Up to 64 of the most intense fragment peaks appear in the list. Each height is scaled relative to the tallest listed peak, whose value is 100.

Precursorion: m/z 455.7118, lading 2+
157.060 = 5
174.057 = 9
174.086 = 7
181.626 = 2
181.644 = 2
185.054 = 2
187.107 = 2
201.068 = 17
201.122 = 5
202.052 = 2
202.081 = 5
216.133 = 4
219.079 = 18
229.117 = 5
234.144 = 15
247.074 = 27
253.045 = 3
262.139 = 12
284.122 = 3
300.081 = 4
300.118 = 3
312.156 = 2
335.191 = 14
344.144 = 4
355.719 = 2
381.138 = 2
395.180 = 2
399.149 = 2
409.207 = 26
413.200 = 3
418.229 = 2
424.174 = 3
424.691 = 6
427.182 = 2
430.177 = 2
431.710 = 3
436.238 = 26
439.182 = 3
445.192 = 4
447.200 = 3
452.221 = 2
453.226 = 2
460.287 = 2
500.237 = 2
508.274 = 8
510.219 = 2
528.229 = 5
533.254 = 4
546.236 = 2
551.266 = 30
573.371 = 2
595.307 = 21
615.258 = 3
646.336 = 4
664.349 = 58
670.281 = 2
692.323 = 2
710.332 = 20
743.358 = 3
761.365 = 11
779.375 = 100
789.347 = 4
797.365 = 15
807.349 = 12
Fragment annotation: 234.144 y2; 335.191 y3; 436.238 y4; 551.266 y5; 664.349 y6; 779.375 y7; 247.074 b2; 216.133 y2-H2O; 418.229 y4-H2O; 533.254 y5-H2O; 646.336 y6-H2O; 761.365 y7-H2O; 219.079 a2; 447.200 precursor-NH3++; 201.122 int. DL-CO; 229.117 int. DL; 344.144 int. DLD; 445.192 int. DLDT
Matches: {"MDLDTTSK": "99%"}
Modifications: none | Theoretical neutral mass: 909.4113 Da | Mass error: -2.5 ppm | Bond coverage: 6 of 7 | Protein match: Mannan endo-1,6-alpha-mannosidase DFG5 (DFG5, Q05031) | Protein's organism: Saccharomyces cerevisiae | Measured neutral mass: 909.409 Da | Peptide ends: one end was not made by the enzyme | Order not fixed by the main ion series: S7-K8

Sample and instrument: Sample origin: Saccharomyces cerevisiae. Sample conditions: strain: BY4741; material: isolated vacuoles; genotype: vps35 deletion; time: stationary phase. Proteolysis was carried out with trypsin. Instrument: Orbitrap Eclipse; fragmentation: HCD.